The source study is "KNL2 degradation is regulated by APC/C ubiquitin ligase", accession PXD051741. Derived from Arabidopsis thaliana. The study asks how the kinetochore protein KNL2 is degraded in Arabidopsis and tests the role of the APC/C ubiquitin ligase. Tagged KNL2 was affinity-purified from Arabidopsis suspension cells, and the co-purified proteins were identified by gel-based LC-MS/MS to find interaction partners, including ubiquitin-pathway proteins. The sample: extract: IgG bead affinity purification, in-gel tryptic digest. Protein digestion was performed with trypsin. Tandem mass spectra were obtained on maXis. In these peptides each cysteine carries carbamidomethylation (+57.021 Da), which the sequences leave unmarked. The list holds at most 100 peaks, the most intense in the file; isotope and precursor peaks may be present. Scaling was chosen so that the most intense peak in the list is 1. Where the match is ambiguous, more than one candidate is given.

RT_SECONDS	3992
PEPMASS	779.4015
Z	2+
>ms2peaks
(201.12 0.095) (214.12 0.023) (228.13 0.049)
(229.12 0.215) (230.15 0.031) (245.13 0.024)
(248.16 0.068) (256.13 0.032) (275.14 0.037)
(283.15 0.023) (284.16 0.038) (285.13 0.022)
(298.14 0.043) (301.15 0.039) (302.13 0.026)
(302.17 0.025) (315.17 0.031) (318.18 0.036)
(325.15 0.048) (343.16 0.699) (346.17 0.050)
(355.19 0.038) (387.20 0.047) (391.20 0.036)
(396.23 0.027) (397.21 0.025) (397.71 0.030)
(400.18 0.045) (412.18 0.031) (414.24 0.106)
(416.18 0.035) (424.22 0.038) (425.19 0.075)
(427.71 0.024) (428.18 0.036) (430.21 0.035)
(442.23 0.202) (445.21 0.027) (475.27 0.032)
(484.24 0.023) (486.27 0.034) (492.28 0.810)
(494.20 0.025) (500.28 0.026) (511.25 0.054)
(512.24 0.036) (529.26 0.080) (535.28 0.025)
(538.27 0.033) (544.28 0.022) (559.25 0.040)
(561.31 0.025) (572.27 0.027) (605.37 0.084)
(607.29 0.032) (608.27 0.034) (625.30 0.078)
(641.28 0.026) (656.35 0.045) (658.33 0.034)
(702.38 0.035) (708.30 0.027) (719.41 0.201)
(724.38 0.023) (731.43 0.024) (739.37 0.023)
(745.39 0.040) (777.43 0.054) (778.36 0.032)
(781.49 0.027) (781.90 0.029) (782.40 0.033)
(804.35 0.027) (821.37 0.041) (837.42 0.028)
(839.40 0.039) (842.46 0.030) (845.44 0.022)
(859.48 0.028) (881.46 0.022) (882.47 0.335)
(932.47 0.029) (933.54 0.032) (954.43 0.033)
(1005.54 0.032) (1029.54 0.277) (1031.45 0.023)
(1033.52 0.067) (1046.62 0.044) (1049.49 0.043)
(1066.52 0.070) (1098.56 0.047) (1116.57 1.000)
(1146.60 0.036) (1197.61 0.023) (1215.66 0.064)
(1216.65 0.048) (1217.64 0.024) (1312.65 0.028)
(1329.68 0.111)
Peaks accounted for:
y2 248.16
y4 492.28
y5 605.37
y6 719.41
y7 882.47
y8 1029.54
y9 1116.57
y10 1215.66
y11 1329.68
b2 229.12
b3 343.16
b4 442.23
b5 529.26
b7 839.40
b9 1066.52
y2-H2O 230.15
y6-NH3 702.38
y9-H2O 1098.56
y11-NH3 1312.65
b3-H2O 325.15
b4-H2O 424.22
b5-H2O 511.25
b5-NH3 512.24
b6-H2O 658.33
b9-NH3 1049.49
a2 201.12
a3 315.17
a4 414.24
int NV 214.12
int IN 228.13
int NVS 301.15
int PFT 346.17
int YNL 391.20
int FYNL 538.27
ID: DINVSFYNLPFTK (very high, 99%)
Calculated mass: 1556.7875 Da
Precursor mass error: +0.6 ppm
Intensity explained: 70%
Measured neutral mass: 1556.788 Da
Stretches of unproven order: D1-I2, P10-F11, T12-K13